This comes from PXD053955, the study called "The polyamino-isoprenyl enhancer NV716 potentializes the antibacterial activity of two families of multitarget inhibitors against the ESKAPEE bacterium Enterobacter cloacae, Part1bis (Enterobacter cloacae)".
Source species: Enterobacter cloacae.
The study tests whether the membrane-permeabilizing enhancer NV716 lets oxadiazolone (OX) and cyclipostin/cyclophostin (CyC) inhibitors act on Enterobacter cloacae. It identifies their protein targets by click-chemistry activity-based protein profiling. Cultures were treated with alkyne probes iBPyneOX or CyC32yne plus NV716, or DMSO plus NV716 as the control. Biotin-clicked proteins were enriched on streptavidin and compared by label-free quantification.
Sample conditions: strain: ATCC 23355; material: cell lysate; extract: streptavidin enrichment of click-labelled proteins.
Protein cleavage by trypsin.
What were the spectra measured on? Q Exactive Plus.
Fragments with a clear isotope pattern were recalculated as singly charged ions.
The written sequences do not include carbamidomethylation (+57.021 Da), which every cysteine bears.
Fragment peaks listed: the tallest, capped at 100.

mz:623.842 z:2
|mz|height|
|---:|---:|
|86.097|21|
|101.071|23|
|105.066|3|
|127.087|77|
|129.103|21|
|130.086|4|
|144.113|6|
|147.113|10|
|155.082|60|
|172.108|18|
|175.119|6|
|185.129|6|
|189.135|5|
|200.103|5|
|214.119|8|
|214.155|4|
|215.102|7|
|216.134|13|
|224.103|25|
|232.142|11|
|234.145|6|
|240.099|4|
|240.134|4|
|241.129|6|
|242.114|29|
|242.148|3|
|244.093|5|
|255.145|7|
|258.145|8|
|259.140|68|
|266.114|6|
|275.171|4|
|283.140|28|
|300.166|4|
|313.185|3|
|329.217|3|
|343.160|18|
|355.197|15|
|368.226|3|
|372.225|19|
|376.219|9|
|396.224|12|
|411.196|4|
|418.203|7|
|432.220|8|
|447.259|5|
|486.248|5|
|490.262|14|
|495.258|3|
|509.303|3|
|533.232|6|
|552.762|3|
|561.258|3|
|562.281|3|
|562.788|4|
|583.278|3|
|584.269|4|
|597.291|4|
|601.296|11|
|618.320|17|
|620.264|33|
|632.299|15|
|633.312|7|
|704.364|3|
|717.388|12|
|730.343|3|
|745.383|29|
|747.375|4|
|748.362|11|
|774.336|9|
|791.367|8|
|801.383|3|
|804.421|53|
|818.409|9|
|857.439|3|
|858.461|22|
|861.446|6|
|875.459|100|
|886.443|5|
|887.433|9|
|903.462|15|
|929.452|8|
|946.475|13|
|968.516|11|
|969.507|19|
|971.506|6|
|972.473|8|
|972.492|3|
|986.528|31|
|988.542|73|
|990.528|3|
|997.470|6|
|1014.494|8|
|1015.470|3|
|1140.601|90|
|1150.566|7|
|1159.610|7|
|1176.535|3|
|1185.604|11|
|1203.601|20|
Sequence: SK(carb)IASVQNTQK (prob. 0.90)
Modified residues: carbamylation on K2
Calculated mass: 1245.6677 Da
Matched intensity: 37%
Backbone bonds with an ion: 9 of 10
Order not fixed by the main ion series: S1-K2
Explained peaks:
147.113 → y1
275.171 → y2
376.219 → y3
490.262 → y4
618.320 → y5
717.388 → y6
804.421 → y7
875.459 → y8
988.542 → y9
259.140 → b2
372.225 → b3
129.103 → y1-18
130.086 → y1-17
258.145 → y2-17
601.296 → y5-17
241.129 → b2-18
242.114 → b2-17
355.197 → b3-17
86.097 → imm(L/I)
101.071 → imm(Q)